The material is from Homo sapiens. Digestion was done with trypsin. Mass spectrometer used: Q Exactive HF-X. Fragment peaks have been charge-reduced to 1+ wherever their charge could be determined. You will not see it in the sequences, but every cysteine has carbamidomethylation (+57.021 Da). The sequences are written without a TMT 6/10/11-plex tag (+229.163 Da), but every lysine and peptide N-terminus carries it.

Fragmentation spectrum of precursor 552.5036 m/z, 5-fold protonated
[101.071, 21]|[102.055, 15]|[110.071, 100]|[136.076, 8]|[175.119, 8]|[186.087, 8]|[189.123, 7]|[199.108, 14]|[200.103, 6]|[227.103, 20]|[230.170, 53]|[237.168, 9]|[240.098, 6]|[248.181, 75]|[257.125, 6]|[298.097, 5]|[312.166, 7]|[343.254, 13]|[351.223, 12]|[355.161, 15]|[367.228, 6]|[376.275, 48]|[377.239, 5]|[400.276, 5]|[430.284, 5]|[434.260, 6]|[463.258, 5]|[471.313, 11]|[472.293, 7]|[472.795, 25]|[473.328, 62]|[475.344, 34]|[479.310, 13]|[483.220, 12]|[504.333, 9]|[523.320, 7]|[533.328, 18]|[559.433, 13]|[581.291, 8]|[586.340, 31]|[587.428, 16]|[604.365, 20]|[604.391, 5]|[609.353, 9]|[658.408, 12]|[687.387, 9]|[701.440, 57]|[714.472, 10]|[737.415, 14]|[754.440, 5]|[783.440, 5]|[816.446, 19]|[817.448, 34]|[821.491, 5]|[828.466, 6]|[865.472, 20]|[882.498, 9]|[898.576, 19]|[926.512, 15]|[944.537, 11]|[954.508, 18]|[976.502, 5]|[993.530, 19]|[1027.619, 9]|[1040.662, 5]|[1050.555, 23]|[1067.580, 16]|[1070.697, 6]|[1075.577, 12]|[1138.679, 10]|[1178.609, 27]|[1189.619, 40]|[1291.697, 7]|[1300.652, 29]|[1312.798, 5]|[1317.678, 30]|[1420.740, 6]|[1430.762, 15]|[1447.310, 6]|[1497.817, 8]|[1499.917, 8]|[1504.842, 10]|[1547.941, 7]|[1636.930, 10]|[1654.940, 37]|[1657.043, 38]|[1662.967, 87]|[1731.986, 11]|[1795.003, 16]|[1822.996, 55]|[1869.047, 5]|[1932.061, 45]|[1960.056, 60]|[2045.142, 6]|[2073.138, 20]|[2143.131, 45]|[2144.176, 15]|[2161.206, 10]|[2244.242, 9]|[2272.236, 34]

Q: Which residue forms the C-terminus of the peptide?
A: Lysine (K).

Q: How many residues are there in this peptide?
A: Its length is 20 residues.

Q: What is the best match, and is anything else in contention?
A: HLEQQQGQLEVPEQQVGQPK - almost certain

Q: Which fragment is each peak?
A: immonium Q at 101.071, immonium E at 102.055, immonium H at 110.071, tag ion at 230.170, y2++ at 237.168, int(PEQ) at 355.161, b1 at 367.228, y1 at 376.275, y2 at 473.328, int(PEQQ) at 483.220, b8-NH3++ at 581.291, b3 at 609.353, y4 at 658.408, b4 at 737.415, b5 at 865.472, b6-NH3 at 976.502, b6 at 993.530, b7 at 1050.555, y17++ at 1075.577, b8 at 1178.609, b9 at 1291.697, b10 at 1420.740

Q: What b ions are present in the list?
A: b1, b3, b4, b5, b6, b7, b8, b9 and b10.